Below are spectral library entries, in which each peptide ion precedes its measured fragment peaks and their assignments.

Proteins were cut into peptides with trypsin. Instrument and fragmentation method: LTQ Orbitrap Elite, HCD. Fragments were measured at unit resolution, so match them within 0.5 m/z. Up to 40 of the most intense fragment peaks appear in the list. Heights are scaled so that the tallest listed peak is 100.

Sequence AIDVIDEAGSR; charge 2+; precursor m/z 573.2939
120.08 4
129.12 5
157.11 86 a2 or y1-H2O
158.10 5
175.14 3 y1
185.12 41 b2
186.16 3
187.11 14
213.15 4
215.11 5
228.16 3
229.15 7
300.19 74 b3
301.15 8
319.15 9 y3
327.26 3
328.20 5
371.22 21 a4
372.24 3
374.29 3 y7²⁺
390.27 15 y4
391.27 4 y4+i
399.25 26 b4
400.23 4 b4+i
512.27 3 b5
519.26 23 y5
520.31 5 y5+i
542.74 4
634.32 69 y6
635.31 16 y6+i
720.33 3
747.43 89 y7
748.45 27 y7+i
753.41 4
754.42 4
846.48 26 y8
847.43 10 y8+i
910.54 3
961.53 100 y9
962.49 46 y9+i
Conf.: very high, 99%

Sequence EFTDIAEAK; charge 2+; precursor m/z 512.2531
120.18 38 imm. F
129.13 67 y1-H2O
130.09 22
147.10 30 y1
173.14 30
185.16 48
201.07 39
217.10 36
218.13 61 y2
231.16 59
249.12 77 a2
259.18 20 b2-H2O
277.18 31 b2
329.12 25 y3-H2O
347.18 29 y3
360.14 23 b3-H2O
418.32 100 y4
448.41 21
449.27 20
457.15 32
475.21 45 b4-H2O
476.25 21
491.11 23
494.25 22
494.98 26
531.35 52 y5
532.28 26
577.15 22
603.67 25
646.37 74 y6
647.44 22 y6+i
711.47 21
747.45 84 y7
748.41 51 y7+i
766.40 28
779.31 28
810.39 40
822.44 24
909.49 48
910.48 34
Conf.: very high, 99%